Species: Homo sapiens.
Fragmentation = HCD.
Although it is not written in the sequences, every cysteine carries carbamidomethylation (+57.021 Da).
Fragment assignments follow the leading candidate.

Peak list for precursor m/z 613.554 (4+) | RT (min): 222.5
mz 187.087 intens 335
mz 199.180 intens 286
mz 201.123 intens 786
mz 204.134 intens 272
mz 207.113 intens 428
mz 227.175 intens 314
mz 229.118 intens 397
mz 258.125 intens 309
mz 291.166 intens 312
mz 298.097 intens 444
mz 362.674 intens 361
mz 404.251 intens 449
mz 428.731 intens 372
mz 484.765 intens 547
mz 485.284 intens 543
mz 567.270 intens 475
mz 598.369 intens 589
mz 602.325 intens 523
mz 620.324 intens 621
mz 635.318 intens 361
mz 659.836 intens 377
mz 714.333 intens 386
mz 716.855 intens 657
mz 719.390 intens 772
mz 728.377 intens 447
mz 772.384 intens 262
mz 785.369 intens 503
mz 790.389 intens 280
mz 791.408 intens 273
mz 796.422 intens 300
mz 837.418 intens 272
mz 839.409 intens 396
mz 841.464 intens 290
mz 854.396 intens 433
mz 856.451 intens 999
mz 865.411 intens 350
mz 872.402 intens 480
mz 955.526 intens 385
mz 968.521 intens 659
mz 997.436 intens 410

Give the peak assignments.
VT internal 201.123, y2 204.134, DL internal 229.118, y3 291.166, CH internal 298.097, y4 404.251, y8^2+ 428.731, b5 567.270, y11^2+ 602.325, y6 620.324, y12^2+ 659.836, b6 714.333, y13^2+ 716.855, y7 719.390, b7 785.369, y14^2+ 790.389, b8-18 854.396, y8 856.451, b8 872.402, y9 955.526

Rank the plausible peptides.
GVCHIFASFNDTFVHVTDLSGK (99%)

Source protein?
Small ribosomal subunit protein uS11 (RPS14, P62263), residues 29 to 50.

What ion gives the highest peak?
The peak at m/z 856.451 is y8: the last 8 residues (HVTDLSGK), charge 1+.

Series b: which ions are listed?
b5, b6, b7 and b8.